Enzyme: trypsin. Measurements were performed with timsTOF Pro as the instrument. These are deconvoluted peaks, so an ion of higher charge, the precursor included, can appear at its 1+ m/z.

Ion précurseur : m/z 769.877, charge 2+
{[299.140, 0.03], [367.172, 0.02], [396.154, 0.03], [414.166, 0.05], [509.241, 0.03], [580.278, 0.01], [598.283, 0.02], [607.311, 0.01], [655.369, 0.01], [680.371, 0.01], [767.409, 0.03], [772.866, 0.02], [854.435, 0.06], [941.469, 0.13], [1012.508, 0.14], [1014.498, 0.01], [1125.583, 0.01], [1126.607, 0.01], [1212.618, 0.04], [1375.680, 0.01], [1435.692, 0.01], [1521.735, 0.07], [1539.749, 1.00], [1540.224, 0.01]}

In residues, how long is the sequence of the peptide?
Number of residues: 13.

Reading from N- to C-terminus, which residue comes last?
N, asparagine.

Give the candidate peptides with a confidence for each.
YYSIASSSK(+86.04)VHPN
Confidence: fairly high

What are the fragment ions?
y9 at 1012.508 | y8 at 941.469 | y7 at 854.435 | b3 at 414.166 | y11 at 1212.618 | y6 at 767.409 | b3-H2O at 396.154 | a2 at 299.140 | b4-H2O at 509.241 | b5 at 598.283 | y3 at 367.172 | y5 at 680.371 | y10 at 1125.583 | b5-H2O at 580.278 | y12 at 1375.680

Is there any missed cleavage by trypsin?
No, none.

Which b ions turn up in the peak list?
b3 and b5.

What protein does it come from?
NADPH--cytochrome P450 reductase (Por, P37040), residues 455 to 467.

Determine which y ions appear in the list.
y3, y5, y6, y7, y8, y9, y10, y11 and y12.